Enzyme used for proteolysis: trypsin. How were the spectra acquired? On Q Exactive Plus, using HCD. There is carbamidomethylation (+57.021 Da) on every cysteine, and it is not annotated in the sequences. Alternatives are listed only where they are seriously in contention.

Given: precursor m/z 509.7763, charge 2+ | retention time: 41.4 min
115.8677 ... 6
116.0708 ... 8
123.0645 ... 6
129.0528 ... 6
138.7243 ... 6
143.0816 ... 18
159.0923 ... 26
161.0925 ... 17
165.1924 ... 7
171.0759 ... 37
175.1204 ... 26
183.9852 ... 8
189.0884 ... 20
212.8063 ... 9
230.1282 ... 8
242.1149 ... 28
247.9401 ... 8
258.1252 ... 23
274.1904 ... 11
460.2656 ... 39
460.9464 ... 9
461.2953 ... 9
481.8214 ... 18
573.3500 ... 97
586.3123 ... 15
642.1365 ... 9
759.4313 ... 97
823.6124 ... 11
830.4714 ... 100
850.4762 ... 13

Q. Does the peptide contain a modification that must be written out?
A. Modifications to report: none.

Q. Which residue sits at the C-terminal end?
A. Arginine, i.e. R.

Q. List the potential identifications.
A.
#1 STAWLWVR [0.99]

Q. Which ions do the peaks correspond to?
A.
159.0923	W immonium
161.0925	a2+
171.0759	b2-H2O+
175.1204	y1+
189.0884	b2+
230.1282	internal AW-CO
242.1149	b3-H2O+
258.1252	internal AW
274.1904	y2+
460.2656	y3+
573.3500	y4+
759.4313	y5+
830.4714	y6+

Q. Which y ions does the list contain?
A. y1, y2, y3, y4, y5 and y6.

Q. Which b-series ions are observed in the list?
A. b2.

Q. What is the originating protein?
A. Focadhesin (FOCAD, Q5VW36), residues 931 to 938.